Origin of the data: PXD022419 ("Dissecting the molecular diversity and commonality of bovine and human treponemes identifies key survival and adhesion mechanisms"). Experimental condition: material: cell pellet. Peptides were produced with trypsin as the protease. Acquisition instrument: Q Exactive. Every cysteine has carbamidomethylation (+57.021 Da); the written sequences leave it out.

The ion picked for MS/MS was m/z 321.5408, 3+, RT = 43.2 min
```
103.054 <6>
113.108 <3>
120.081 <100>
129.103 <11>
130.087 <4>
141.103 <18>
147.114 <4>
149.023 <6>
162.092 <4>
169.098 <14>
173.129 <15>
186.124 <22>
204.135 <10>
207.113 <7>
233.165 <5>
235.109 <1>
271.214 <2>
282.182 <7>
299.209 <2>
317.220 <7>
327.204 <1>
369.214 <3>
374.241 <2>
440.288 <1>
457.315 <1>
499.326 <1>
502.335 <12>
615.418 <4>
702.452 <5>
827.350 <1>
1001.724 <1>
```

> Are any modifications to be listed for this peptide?
Negative.

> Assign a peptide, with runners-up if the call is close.
FLSLKINK
Certainty: 0.99

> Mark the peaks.
120.081 F immonium | 129.103 y1-H2O | 130.087 y1-NH3 | 147.114 y1 | 233.165 a2 | 374.241 y3 | 502.335 y4 | 615.418 y5 | 702.452 b6

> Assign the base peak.
Assignment for m/z 120.081: F immonium, i.e. the immonium ion of phenylalanine.

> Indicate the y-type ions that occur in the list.
y1, y3, y4 and y5.